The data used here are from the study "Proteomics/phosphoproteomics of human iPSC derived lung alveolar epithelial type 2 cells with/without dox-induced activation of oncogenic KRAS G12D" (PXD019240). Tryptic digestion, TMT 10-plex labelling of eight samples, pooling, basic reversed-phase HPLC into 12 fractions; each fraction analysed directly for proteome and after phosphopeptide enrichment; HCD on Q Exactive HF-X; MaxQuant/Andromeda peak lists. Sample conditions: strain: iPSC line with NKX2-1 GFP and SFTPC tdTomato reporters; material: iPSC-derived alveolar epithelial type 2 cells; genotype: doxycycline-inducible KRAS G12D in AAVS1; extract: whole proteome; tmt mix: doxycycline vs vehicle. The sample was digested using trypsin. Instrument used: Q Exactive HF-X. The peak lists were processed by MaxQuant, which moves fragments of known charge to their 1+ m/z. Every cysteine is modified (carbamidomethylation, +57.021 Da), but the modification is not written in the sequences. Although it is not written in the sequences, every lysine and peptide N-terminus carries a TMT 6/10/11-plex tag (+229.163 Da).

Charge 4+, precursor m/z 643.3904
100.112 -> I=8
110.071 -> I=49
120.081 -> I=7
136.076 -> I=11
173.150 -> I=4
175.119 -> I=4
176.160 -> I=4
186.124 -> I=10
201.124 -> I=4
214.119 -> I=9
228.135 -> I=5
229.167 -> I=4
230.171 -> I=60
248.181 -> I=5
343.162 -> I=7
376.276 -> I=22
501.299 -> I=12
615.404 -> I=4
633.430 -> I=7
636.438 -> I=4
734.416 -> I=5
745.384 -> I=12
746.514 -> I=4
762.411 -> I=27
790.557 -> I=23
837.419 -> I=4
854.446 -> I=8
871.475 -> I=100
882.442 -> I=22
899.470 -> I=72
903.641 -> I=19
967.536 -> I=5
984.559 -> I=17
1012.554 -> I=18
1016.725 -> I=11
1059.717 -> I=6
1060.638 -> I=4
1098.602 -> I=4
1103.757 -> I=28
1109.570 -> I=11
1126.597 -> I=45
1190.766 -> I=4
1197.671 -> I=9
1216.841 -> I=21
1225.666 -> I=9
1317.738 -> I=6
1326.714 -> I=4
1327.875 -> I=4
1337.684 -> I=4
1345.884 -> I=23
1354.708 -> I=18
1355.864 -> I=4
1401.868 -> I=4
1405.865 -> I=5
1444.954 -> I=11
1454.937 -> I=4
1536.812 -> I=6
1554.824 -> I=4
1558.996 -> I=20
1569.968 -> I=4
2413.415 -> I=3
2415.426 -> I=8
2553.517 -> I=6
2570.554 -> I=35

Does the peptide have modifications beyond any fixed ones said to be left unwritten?
None to report.

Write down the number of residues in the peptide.
Residues: 16.

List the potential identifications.
RDFNHINVELSLLGKK
Confidence: confident

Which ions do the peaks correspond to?
ion	m/z
y1	376.276
y3	790.557
y4	903.641
y5	1016.725
y6	1103.757
y7	1216.841
y8	1345.884
y9	1444.954
y10	1558.996
b2	501.299
b4	762.411
b5	899.470
b6	1012.554
b7	1126.597
b8	1225.666
b9	1354.708
b11	1554.824
y8-H2O	1327.875
b4-NH3	745.384
b5-NH3	882.442
b7-NH3	1109.570
b9-NH3	1337.684
b11-H2O	1536.812
a4	734.416
a5	871.475
a6	984.559
a7	1098.602
a8	1197.671
a9	1326.714
prec	2570.554
internal NV-CO	186.124
internal LS	201.124
internal NV	214.119
internal IN	228.135
internal NVE	343.162
imm H	110.071
imm F	120.081
intact tag	230.171

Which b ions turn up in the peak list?
b2, b4, b5, b6, b7, b8, b9 and b11.

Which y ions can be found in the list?
y1, y3, y4, y5, y6, y7, y8, y9 and y10.

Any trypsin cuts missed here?
The count is 2, after R1 and K15.